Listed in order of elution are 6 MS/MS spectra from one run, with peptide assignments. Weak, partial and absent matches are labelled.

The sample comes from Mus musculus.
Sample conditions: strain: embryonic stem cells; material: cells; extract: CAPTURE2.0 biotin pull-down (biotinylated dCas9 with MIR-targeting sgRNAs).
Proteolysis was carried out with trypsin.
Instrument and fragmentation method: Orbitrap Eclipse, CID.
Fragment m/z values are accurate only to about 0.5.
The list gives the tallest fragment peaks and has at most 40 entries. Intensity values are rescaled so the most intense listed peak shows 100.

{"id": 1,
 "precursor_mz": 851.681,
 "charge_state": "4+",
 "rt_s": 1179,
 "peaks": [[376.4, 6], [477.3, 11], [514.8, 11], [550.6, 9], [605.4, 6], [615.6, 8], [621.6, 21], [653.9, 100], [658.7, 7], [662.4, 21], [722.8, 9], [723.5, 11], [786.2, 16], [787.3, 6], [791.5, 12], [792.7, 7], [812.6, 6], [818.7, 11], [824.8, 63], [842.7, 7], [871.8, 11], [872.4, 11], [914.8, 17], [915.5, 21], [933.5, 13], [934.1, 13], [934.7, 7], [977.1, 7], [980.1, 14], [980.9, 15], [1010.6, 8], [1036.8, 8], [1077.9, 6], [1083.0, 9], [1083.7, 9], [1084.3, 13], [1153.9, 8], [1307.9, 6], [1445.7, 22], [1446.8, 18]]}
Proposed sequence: [TMT6plex]-K[TMT6plex]AQGGQASEEGADRNGGPGEDAAEGQTK[TMT6plex] isolated at M+1 (likely) / [TMT6plex]-K[TMT6plex]AQGGQASEEGADRN[Deamidated]GGPGEDAAEGQTK[TMT6plex] (unlikely)
Either deamidation, or the instrument picked a heavier isotope.
Peak identities (best match): 653.9 (y18+++), 1445.7 (y13), 662.4 (y4), 1446.8 (y13 isotope), 914.8 (b24+++), 933.5 (y7), 791.5 (y5), 477.3 (y2), 871.8 (b23+++), 514.8 (b6++), 550.6 (b7++), 722.8 (b10++), 1036.8 (b17++), 1010.6 (b6-H2O), 615.6 (b14+++), 792.7 (y5 isotope), 605.4 (y3), 376.4 (y1)

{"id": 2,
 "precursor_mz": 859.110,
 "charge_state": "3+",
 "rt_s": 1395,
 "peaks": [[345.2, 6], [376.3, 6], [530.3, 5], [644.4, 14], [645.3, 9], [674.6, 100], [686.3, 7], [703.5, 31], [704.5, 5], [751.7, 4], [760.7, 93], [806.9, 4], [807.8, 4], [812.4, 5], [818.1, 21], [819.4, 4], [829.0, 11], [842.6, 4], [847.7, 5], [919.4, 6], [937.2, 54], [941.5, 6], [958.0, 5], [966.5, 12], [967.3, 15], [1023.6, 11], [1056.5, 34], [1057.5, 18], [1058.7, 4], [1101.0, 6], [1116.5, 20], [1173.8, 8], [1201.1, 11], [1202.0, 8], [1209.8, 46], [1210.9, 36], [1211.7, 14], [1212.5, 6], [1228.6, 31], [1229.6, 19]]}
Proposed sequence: [TMT6plex]-DANNPAEN[Deamidated]GDAK[TMT6plex]TDQAQK[TMT6plex] (confident)
Peak identities: 674.6 (y8++), 760.7 (y10++), 937.2 (b14++), 1056.5 (b8), 1228.6 (b10), 703.5 (y4), 818.1 (y11++), 1116.5 (y17++), 1229.6 (b10 isotope), 1057.5 (b8 isotope), 644.4 (b4), 966.5 (y14++), 1023.6 (y15++), 829.0 (b12++), 686.3 (y4-NH3), 941.5 (b7), 919.4 (y6), 345.2 (b1), 1101.0 (b17++), 376.3 (y1), 530.3 (b3), 704.5 (y4 isotope), 812.4 (b6)

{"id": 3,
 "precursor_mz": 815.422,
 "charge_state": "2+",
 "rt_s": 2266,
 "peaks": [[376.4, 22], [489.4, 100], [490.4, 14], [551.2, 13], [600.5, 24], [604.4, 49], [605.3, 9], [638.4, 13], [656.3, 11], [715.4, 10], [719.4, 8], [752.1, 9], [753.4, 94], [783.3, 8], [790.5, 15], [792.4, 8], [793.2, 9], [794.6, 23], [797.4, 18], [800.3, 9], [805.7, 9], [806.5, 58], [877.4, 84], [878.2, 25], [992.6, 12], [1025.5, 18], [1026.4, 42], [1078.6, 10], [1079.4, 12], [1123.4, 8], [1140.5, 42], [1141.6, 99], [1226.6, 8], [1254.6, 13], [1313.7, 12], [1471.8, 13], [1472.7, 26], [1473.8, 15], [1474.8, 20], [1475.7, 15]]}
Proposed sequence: [TMT6plex]-SSFSN[Deamidated]SADDIK[TMT6plex] (confident)
Peak identities: 489.4 (y2), 1141.6 (b9), 753.4 (b5), 877.4 (y6), 806.5 (prec-H2O++), 604.4 (y3), 1026.4 (b8), 878.2 (y6 isotope), 376.4 (y1), 790.5 (y5), 490.4 (y2 isotope), 638.4 (b4), 551.2 (b3), 1254.6 (b10), 1079.4 (y8), 1313.7 (y10), 992.6 (y7), 605.3 (y3 isotope), 1226.6 (y9), 1123.4 (b9-H2O), 719.4 (y4)

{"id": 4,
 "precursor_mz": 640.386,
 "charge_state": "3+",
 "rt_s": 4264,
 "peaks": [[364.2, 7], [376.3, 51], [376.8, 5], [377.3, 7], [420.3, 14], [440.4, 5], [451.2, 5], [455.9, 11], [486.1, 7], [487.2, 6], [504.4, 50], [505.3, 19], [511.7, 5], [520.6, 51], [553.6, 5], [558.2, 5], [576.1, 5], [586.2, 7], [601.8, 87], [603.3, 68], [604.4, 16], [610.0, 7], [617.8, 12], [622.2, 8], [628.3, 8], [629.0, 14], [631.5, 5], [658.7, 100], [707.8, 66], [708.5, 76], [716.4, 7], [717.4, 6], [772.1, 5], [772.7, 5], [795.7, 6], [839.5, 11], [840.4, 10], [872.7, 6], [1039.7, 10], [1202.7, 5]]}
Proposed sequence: [TMT6plex]-SLQPAIAEYIVQK[TMT6plex] isolated at M+1 (confident)
Peak identities: 658.7 (b10++), 601.8 (b9++), 603.3 (y3), 707.8 (b11++), 520.6 (b8++), 376.3 (y1), 504.4 (y2), 505.3 (y2 isotope), 604.4 (y3 isotope), 420.3 (b6++), 839.5 (b6), 455.9 (b7++), 1039.7 (b8), 716.4 (y4), 1202.7 (b9), 772.1 (b12++), 558.2 (b3), 440.4 (y5++)

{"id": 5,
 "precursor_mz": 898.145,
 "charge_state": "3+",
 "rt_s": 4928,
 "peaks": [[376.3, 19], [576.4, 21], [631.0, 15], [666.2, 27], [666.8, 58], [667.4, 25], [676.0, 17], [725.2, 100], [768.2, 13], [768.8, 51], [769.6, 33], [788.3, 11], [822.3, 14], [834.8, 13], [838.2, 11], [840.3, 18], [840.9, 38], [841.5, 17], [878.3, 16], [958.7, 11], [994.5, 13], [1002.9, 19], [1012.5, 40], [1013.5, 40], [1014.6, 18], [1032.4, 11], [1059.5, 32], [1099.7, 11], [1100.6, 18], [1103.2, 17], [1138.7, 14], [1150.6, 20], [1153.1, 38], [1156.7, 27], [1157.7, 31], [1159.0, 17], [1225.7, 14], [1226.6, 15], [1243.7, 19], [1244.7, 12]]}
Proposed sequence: [TMT6plex]-GMYLSPEGLTAVSGSPDLANLTLR isolated at M+1 (possible)
Peak identities: 725.2 (b12++), 768.8 (b13++), 1012.5 (y9), 840.9 (b15++), 1156.7 (y11), 1002.9 (b18++), 1243.7 (y12), 878.3 (b6), 1226.6 (y12-NH3), 1138.7 (y11-H2O), 1244.7 (y12 isotope), 1099.7 (y10)

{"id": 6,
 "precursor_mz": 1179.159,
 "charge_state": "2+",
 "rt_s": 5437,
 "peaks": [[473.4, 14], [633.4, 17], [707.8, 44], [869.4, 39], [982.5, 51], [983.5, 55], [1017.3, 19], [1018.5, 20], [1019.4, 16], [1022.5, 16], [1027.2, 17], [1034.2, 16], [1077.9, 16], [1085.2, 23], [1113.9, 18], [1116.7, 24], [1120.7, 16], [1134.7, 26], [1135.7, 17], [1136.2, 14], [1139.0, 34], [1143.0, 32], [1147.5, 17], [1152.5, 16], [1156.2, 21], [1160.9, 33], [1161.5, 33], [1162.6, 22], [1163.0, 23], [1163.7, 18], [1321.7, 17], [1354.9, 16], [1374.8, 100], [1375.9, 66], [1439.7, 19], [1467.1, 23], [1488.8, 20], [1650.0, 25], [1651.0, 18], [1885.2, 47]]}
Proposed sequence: [TMT6plex]-GWPWLLPDGSPVDIFAK[TMT6plex] isolated at M+1 (probable)
Peak identities: 1374.8 (y11), 1375.9 (y11 isotope), 982.5 (b6), 869.4 (b5), 1650.0 (b13), 1018.5 (y7), 1651.0 (b13 isotope), 473.4 (b2)